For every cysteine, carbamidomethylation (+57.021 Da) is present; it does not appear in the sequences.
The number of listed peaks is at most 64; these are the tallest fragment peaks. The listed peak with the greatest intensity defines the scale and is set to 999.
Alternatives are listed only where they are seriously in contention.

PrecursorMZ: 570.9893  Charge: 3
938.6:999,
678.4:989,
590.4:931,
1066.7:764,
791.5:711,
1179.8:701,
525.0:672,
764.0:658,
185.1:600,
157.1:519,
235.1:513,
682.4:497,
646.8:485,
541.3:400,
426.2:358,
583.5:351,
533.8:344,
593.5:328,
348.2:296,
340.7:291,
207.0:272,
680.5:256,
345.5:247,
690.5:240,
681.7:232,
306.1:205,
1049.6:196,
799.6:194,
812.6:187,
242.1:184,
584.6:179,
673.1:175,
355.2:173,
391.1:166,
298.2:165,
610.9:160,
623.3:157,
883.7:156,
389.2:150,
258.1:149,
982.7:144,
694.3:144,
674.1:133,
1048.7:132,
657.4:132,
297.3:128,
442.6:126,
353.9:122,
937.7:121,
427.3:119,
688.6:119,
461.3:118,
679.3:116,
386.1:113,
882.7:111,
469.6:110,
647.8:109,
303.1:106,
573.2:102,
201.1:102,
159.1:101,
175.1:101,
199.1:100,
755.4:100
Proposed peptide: LAYAIIQFLHDQLR[+10.0083]
Est. probability: 0.99
Alternatives: none
Modifications: a heavy SILAC label on R14 | Calculated mass: 1709.9492 Da | Mass error: -1.9 ppm | Intensity explained: 55% | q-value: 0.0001 | Taxon: Homo sapiens | Observed mass: 1709.946 Da | Stretches of unproven order: A2-Y3, L13-R14
Peak labels: 938.6: y7, 678.4: y5, 590.4: y9^2+, 1066.7: y8, 791.5: y6, 1179.8: y9, 764.0: y12^2+ or b13^2+, 185.1: y1 or b2, 157.1: a2, 682.4: y11^2+, 646.8: y10^2+, 541.3: y4, 426.2: y3, 533.8: y8^2+, 348.2: b3, 799.6: y13^2+, 298.2: y2, 427.3: y3 isotope, 679.3: y5 isotope

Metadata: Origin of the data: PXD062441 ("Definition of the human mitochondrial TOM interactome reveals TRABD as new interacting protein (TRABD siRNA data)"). Organism of origin: Homo sapiens. The sample: strain: HEK293 Flp-In T-REx; material: whole cell lysate; medium: SILAC DMEM high glucose with 10% dialyzed FBS; time: 72 h after siRNA transfection; silac mix: TRABD siRNA versus non-targeting siRNA. The proteins underwent trypsin digestion. Instrument: Orbitrap Ascend; fragmentation: HCD. MS2 resolution: low (0.5 m/z tolerance).